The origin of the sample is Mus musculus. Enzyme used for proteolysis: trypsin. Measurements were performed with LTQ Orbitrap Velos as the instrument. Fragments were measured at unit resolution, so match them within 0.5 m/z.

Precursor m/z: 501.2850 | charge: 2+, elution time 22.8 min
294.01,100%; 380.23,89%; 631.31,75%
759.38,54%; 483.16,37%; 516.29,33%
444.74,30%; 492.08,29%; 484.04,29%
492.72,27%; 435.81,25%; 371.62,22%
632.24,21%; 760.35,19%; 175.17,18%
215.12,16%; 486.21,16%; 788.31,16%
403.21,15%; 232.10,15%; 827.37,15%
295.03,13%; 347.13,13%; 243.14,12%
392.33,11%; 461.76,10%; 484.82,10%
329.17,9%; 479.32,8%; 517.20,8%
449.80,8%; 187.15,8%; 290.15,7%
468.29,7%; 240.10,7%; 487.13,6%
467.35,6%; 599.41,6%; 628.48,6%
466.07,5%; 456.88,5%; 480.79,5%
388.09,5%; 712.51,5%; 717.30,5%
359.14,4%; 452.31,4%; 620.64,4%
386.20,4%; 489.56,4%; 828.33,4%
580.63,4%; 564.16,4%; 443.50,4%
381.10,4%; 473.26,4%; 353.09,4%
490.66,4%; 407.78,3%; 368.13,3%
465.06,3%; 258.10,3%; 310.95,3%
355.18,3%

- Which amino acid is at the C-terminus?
  R = arginine.

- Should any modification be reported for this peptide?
  No modifications to list.

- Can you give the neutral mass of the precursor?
  From (m/z − 1.00728) × 2 we get 1000.555 Da.

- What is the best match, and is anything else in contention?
  LEKDLIDR
How sure: 99%

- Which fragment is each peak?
  m/z 175.17: y1
m/z 215.12: a2
m/z 243.14: b2
m/z 290.15: y2
m/z 380.23: y6^2+
m/z 386.20: y3-17
m/z 403.21: y3
m/z 444.74: y7^2+
m/z 468.29: b4-18
m/z 486.21: b4
m/z 487.13: b4 13C
m/z 492.08: p-18^2+
m/z 516.29: y4
m/z 517.20: y4 13C
m/z 599.41: b5
m/z 631.31: y5
m/z 632.24: y5 13C
m/z 712.51: b6
m/z 759.38: y6
m/z 760.35: y6 13C
m/z 827.37: b7
m/z 828.33: b7 13C

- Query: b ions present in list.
  b2, b4, b5, b6 and b7.